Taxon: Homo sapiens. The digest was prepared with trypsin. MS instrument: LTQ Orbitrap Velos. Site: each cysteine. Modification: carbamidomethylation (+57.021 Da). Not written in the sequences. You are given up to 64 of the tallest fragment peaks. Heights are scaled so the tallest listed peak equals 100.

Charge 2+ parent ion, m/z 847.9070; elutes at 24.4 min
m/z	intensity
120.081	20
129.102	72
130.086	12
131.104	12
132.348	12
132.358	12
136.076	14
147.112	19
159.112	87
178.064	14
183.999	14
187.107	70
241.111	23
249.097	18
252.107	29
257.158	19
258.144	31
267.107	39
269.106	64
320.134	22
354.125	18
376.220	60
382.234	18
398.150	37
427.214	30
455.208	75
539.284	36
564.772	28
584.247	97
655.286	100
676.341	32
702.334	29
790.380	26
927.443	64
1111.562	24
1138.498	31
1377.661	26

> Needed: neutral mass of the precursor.
First m/z − 1.00728, then × 2: 1693.799 Da.

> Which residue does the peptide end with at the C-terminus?
K, that is, lysine.

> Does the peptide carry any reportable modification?
Nope.

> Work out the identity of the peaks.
[(147.112, "y1"), (376.220, "y3"), (539.284, "y4"), (676.341, "y5"), (790.380, "y6"), (927.443, "y7"), (1111.562, "y9"), (1377.661, "y11"), (187.107, "b2"), (455.208, "b4"), (584.247, "b5"), (655.286, "b6"), (129.102, "y1-H2O"), (130.086, "y1-NH3"), (257.158, "y2-H2O"), (258.144, "y2-NH3"), (159.112, "a2"), (427.214, "a4"), (241.111, "int(MH-CO)"), (249.097, "int(HE-H2O)"), (252.107, "int(HN)"), (267.107, "int(HE)"), (269.106, "int(MH)"), (398.150, "int(MHE)"), (136.076, "Imm-Y")]

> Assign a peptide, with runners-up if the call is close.
SVMHEALHNHYTQK
Reliability: near certain

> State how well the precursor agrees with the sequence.
The m/z calculates to 847.9070, so the error is 0.0 ppm.

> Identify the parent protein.
Immunoglobulin gamma-1 heavy chain (P0DOX5), residues 428 to 441; the same sequence is also encoded elsewhere (other genes: 3).

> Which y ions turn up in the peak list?
y1, y3, y4, y5, y6, y7, y9 and y11.

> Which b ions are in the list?
b2, b4, b5 and b6.